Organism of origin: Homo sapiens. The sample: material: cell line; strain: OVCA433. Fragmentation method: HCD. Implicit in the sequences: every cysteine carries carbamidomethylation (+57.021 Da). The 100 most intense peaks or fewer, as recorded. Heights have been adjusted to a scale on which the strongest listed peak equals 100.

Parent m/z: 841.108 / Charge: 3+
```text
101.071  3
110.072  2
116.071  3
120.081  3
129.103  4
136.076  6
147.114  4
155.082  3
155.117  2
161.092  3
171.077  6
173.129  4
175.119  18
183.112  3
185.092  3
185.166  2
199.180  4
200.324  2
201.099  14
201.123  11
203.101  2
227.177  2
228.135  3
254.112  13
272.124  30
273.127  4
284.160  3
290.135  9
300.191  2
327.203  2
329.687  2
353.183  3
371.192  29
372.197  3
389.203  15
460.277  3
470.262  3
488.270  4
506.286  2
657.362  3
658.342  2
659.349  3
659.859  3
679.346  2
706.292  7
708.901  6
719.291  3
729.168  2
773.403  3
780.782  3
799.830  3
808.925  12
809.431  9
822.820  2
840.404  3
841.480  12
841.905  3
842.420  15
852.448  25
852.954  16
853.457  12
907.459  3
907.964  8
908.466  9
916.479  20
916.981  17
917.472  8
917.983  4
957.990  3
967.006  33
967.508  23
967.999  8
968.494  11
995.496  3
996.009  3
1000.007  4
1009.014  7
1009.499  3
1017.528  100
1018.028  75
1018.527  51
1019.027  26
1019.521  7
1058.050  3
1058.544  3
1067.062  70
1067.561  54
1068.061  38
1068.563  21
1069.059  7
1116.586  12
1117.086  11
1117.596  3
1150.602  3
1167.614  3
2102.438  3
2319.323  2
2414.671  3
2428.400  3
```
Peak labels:
101.071 imm. Q
161.092 a2
171.077 b2-H2O
173.129 int TV-CO
175.119 y1
183.112 int TV-H2O
185.092 int TT-H2O
201.123 int TV
203.101 int TT
228.135 int VGA
272.124 b3-H2O
273.127 b3-H2O isotope
290.135 b3
300.191 int TVV
371.192 b4-H2O
372.197 b4-H2O isotope
389.203 b4
460.277 a5
470.262 b5-H2O
488.270 b5
657.362 y5-NH3
659.349 y12²⁺
708.901 y13²⁺
773.403 y14²⁺
808.925 y15²⁺
809.431 y15²⁺ isotope
852.448 y16²⁺
852.954 y16²⁺ isotope
853.457 y16²⁺ 2nd isotope
907.459 y17-H2O²⁺
907.964 y17-NH3²⁺
908.466 y17-NH3²⁺ isotope
916.479 y17²⁺
916.981 y17²⁺ isotope
957.990 y18-H2O²⁺
967.006 y18²⁺
967.508 y18²⁺ isotope
1009.014 y19-NH3²⁺
1017.528 y19²⁺
1018.028 y19²⁺ isotope
1018.527 y19²⁺ 2nd isotope
1019.027 y19²⁺ 3rd isotope
1058.050 y20-H2O²⁺
1058.544 y20-H2O²⁺ isotope
1067.062 y20²⁺
1067.561 y20²⁺ isotope
1068.061 y20²⁺ 2nd isotope
1068.563 y20²⁺ 3rd isotope
1116.586 y21²⁺
1117.086 y21²⁺ isotope
1117.596 y21²⁺ 2nd isotope
Peptide call: STTVVTTQSAEVGAAETTLTELRR - probable
PTMs: none
Formula: C104H181N31O41
Matched intensity: 80%
Bonds covered: 11 of 23
Protein match: Keratin, type I cytoskeletal 18 (KRT18, P05783)
Location: 278-301
Organism: Homo sapiens